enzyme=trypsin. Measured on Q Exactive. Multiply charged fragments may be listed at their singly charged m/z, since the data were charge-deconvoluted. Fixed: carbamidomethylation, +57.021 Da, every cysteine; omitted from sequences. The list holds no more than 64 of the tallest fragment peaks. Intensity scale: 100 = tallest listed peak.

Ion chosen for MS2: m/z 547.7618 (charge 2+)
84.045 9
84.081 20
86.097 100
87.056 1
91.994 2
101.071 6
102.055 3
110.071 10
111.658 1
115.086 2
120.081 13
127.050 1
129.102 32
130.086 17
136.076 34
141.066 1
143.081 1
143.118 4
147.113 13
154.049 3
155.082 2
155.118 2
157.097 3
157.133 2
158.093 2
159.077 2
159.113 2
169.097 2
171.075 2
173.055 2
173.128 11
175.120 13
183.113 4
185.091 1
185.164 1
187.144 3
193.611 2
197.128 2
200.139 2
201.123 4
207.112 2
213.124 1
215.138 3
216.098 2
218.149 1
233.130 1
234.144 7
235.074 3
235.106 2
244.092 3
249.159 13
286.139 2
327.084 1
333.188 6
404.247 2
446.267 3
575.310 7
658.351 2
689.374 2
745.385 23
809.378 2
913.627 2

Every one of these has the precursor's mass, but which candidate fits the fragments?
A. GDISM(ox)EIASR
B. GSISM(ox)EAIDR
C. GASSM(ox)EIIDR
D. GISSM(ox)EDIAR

Answer: A
Totals of matched b and y ions: 7 for A, 1 for B, 2 for C and 1 for D.

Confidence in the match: 99%
Interpreted peaks: [(86.10, "immonium L/I"), (745.39, "y7-64"), (175.12, "y1"), (84.05, "immonium E-18"), (575.31, "y5"), (333.19, "y3"), (446.27, "y4"), (102.06, "immonium E"), (173.06, "b2"), (658.35, "y6-64"), (809.38, "y7"), (158.09, "y1-17"), (286.14, "b3")]